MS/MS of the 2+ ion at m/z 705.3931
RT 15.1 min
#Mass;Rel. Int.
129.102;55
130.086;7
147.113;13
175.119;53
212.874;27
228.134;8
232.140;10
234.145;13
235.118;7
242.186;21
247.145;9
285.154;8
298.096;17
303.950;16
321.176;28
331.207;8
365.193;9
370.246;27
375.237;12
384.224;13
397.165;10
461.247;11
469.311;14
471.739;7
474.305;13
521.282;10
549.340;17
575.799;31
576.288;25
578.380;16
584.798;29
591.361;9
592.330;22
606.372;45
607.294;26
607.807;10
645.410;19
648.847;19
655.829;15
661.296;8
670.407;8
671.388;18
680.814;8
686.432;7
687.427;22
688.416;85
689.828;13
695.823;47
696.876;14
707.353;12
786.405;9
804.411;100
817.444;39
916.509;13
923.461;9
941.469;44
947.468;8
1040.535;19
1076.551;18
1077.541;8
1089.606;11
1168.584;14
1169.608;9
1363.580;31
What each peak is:
129.102	y1-H2O
130.086	y1-NH3
147.113	y1
228.134	int(QV)
234.145	y2
235.118	int(HP)
242.186	b2
321.176	y3
365.193	int(QVH)
370.246	b3
469.311	b4
575.799	y11-H2O^2
576.288	y11-NH3^2
578.380	a5
584.798	y11^2
592.330	y6
606.372	b5
648.847	y12^2
696.876	precursor-NH3^2
707.353	y7
786.405	y8-H2O
804.411	y8
923.461	y9-H2O
941.469	y9
1040.535	y10
1089.606	b10
1168.584	y11
Candidate peptides:
1. LKQVHPDTGISSK 0.99
Modified residues: none
Formula: C61H104N18O20
Monoisotopic mass: 1408.7674 Da
Precursor mass error: +3.0 ppm
Backbone bonds with an ion: 10 of 12
Precursor neutral mass: 1408.772 Da
Termini: one end was not made by the enzyme

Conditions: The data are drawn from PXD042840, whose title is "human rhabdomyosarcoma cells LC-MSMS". The sample derives from Homo sapiens. Sample details: strain: RD cell line; EV-A71 strain H; material: cells; medium: DMEM with 2% FBS; treatment: EV-A71 infection + Pien Tze Huang; dose: 20 µg/mL Pien Tze Huang; MOI 0.01; time: 24 h. The protein sample was treated with trypsin for digestion. Which instrument and fragmentation? Q Exactive HF and HCD.